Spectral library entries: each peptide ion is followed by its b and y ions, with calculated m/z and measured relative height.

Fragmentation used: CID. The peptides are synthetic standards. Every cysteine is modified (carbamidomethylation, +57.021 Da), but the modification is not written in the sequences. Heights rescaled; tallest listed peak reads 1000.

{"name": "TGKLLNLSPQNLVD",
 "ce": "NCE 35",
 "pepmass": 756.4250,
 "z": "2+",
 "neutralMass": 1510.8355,
 "peak_list": [[233.113, 20, "y2"], [287.171, 30, "b3"], [400.255, 50, "b4"], [460.240, 20, "y4"], [513.340, 330, "b5"], [583.830, 80, "b11 2+"], [588.299, 20, "y5"], [627.382, 150, "b6"], [640.372, 430, "b12 2+"], [677.390, 20, "y12 2+"], [685.352, 830, "y6"], [689.906, 800, "b13 2+"], [705.901, 40, "y13 2+"], [740.466, 1000, "b7"], [772.384, 710, "y7"], [827.499, 740, "b8"], [885.468, 110, "y8"], [924.551, 10, "b9"], [999.511, 290, "y9"], [1052.610, 90, "b10"], [1112.595, 50, "y10"], [1166.653, 70, "b11"], [1225.679, 50, "y11"], [1279.737, 80, "b12"]]}

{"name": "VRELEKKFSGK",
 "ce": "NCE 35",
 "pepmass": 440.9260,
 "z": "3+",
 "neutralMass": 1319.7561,
 "peak_list": [[147.113, 36, "y1"], [204.134, 83, "y2"], [256.177, 48, "b2"], [283.668, 167, "y5 2+"], [291.166, 107, "y3"], [314.177, 24, "b5 2+"], [347.716, 964, "y6 2+"], [385.219, 202, "b3"], [468.779, 274, "y8 2+"], [498.303, 167, "b4"], [515.806, 167, "b8 2+"], [533.301, 24, "y9 2+"], [559.322, 143, "b9 2+"], [566.330, 393, "y5"], [587.833, 619, "b10 2+"], [611.351, 12, "y10 2+"], [627.346, 1000, "b5"], [694.425, 60, "y6"], [755.441, 369, "b6"], [823.467, 12, "y7"], [883.536, 12, "b7"]]}

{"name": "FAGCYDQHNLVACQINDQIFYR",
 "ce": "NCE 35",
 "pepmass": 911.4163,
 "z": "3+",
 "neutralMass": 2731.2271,
 "peak_list": [[276.134, 10, "b3"], [338.182, 150, "y2"], [436.165, 30, "b4"], [485.251, 470, "y3"], [490.190, 10, "b8 2+"], [534.777, 30, "y8 2+"], [547.211, 40, "b9 2+"], [598.335, 240, "y4"], [599.228, 120, "b5"], [603.753, 140, "b10 2+"], [653.288, 180, "b11 2+"], [678.822, 240, "y10 2+"], [688.806, 130, "b12 2+"], [714.255, 250, "b6"], [726.393, 210, "y5"], [763.875, 90, "y12 2+"], [768.822, 110, "b13 2+"], [820.417, 50, "y13 2+"], [832.851, 550, "b14 2+"], [841.420, 300, "y6"], [842.314, 120, "b7"], [877.438, 60, "y14 2+"], [889.393, 770, "b15 2+"], [945.968, 30, "y15 2+"], [946.414, 230, "b16 2+"], [955.463, 1000, "y7"], [979.373, 30, "b8"], [1003.928, 130, "b17 2+"], [1009.997, 80, "y16 2+"], [1067.510, 190, "y17 2+"], [1068.547, 650, "y8"], [1093.416, 30, "b9"], [1124.499, 580, "b19 2+"], [1149.042, 80, "y18 2+"], [1196.606, 170, "y9"], [1198.033, 180, "b20 2+"], [1206.500, 140, "b10"], [1229.057, 50, "y19 2+"], [1257.568, 170, "y20 2+"], [1279.565, 270, "b21 2+"], [1293.087, 20, "y21 2+"], [1305.568, 400, "b11"], [1356.636, 160, "y10"], [1376.605, 240, "b12"], [1427.674, 280, "y11"], [1526.742, 40, "y12"], [1536.636, 40, "b13"], [1664.694, 20, "b14"]]}

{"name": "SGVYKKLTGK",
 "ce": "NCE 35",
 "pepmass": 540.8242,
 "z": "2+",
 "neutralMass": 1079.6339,
 "peak_list": [[204.134, 87, "y2"], [244.129, 304, "b3"], [305.182, 261, "y3"], [407.193, 174, "b4"], [418.266, 391, "y4"], [419.263, 870, "y7 2+"], [439.261, 130, "b8 2+"], [467.771, 348, "b9 2+"], [468.797, 826, "y8 2+"], [497.308, 391, "y9 2+"], [535.287, 87, "b5"], [546.361, 261, "y5"], [663.382, 261, "b6"], [674.456, 652, "y6"], [776.466, 304, "b7"], [837.519, 1000, "y7"], [877.514, 304, "b8"], [934.536, 304, "b9"]]}

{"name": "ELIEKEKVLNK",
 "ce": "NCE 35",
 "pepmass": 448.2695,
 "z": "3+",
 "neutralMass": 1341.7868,
 "peak_list": [[147.113, 90, "y1"], [187.624, 30, "y3 2+"], [237.158, 119, "y4 2+"], [243.134, 164, "b2"], [261.156, 60, "y2"], [301.205, 104, "y5 2+"], [356.218, 45, "b3"], [365.727, 45, "y6 2+"], [371.703, 75, "b6 2+"], [374.240, 284, "y3"], [429.774, 507, "y7 2+"], [473.308, 313, "y4"], [485.261, 388, "b4"], [494.295, 880, "y8 2+"], [541.826, 90, "b9 2+"], [550.837, 746, "y9 2+"], [598.848, 1000, "b10 2+"], [601.403, 30, "y5"], [607.379, 119, "y10 2+"], [730.446, 45, "y6"]]}

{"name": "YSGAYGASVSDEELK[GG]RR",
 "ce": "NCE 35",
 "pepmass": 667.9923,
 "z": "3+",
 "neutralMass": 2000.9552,
 "peak_list": [[251.103, 50, "b2"], [308.124, 20, "b3"], [379.161, 50, "b4"], [472.767, 40, "y6 2+"], [542.225, 70, "b5"], [573.797, 30, "y8 2+"], [623.331, 20, "y9 2+"], [702.365, 80, "y11 2+"], [730.876, 600, "y12 2+"], [812.408, 690, "y13 2+"], [847.926, 60, "y14 2+"], [876.437, 1000, "y15 2+"], [919.953, 260, "y16 2+"]]}

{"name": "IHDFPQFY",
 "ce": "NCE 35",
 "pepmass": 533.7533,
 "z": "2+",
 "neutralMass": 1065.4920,
 "peak_list": [[182.081, 320, "y1"], [251.150, 20, "b2"], [329.150, 660, "y2"], [366.177, 30, "b3"], [369.682, 70, "b6 2+"], [443.216, 1000, "b7 2+"], [457.208, 30, "y3"], [477.211, 20, "y7 2+"], [513.246, 300, "b4"], [554.261, 280, "y4"], [610.298, 40, "b5"], [701.329, 30, "y5"], [738.357, 840, "b6"], [816.356, 20, "y6"], [885.425, 800, "b7"]]}

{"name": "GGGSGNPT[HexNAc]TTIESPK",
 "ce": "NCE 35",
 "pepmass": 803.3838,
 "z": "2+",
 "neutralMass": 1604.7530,
 "peak_list": [[244.166, 140, "y2"], [259.104, 90, "b4"], [316.125, 80, "b5"], [331.198, 550, "y3"], [388.213, 10, "y7 2+"], [430.168, 510, "b6"], [460.240, 280, "y4"], [527.221, 430, "b7"], [540.277, 20, "y8 2+"], [573.324, 280, "y5"], [588.803, 60, "y9 2+"], [645.825, 70, "y10 2+"], [674.372, 340, "y6"], [717.852, 30, "y12 2+"], [746.362, 60, "y13 2+"], [774.873, 20, "y14 2+"], [775.420, 200, "y7"], [831.348, 50, "b8"], [1079.547, 70, "y8"], [1146.527, 20, "b11"], [1176.599, 1000, "y9"], [1275.570, 100, "b12"], [1290.642, 70, "y10"], [1347.664, 40, "y11"], [1362.602, 40, "b13"]]}